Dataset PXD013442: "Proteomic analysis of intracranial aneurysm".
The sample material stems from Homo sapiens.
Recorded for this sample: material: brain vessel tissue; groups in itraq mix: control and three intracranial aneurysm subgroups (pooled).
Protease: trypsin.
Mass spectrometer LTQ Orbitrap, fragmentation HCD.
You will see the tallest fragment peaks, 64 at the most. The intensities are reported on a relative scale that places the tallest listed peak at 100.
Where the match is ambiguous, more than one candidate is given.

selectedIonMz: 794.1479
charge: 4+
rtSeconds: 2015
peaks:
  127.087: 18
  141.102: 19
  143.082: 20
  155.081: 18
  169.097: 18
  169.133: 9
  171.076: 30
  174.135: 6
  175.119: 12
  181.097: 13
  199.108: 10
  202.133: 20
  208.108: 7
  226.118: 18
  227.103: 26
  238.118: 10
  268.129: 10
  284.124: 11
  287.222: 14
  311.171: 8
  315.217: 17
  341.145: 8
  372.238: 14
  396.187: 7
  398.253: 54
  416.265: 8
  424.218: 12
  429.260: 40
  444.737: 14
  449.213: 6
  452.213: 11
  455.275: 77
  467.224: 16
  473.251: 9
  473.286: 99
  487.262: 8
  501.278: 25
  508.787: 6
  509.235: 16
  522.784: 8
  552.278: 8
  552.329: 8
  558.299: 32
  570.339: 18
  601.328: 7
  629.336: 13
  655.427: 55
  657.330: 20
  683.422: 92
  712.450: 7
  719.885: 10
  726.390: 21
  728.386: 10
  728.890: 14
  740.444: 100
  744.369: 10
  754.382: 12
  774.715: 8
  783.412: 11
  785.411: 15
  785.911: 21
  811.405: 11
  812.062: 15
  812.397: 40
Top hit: [iTRAQ4plex]-GLTGPIGP[Oxidation]P[Oxidation]GPAGAP[Oxidation]GDK[iTRAQ4plex]GESGPSGPAGPTGAR
Match probability: 15%
Other candidates: [iTRAQ4plex]-GLTGPIGPP[Oxidation]GP[Oxidation]AGAP[Oxidation]GDK[iTRAQ4plex]GESGPSGPAGPTGAR 15%
The site of the modification is ambiguous.
Neutral mass: 3172.562 Da
Annotated peaks (best match): 740.44 b7 | 473.29 b4 | 683.42 b6 | 455.28 b4-H2O | 655.43 a6 | 398.25 b3-H2O | 812.40 y26^3+ M+1 | 558.30 y6 | 171.08 int GP[Oxidation] | 227.10 int P[Oxidation]P[Oxidation] | 501.28 y5 | 726.39 y8 | 785.91 y16^2+ M+1 | 143.08 int GP[Oxidation]-CO | 202.13 b1 | 141.10 int PA-CO | 155.08 int GP | 169.10 int PA | 570.34 b5 | 226.12 int GPA | 127.09 int GP-CO | 315.22 b2 | 467.22 int P[Oxidation]GPAGA | 509.24 int P[Oxidation]P[Oxidation]GPAG | 812.06 y26^3+ | 785.41 y16^2+ | 287.22 a2 | 629.34 y7 | 181.10 int PT-H2O | 175.12 y1 | 424.22 int PAGPT | 284.12 int GP[Oxidation]P[Oxidation] | 783.41 y9 | 452.21 int P[Oxidation]P[Oxidation]GPA | 268.13 int P[Oxidation]GP | 199.11 int PT | 744.37 int P[Oxidation]GDK[iTRAQ4plex]GE | 552.33 b5-H2O | 341.15 int GP[Oxidation]P[Oxidation]G | 416.27 b3 | 712.45 a7 | 396.19 int P[Oxidation]GPAG | 174.14 a1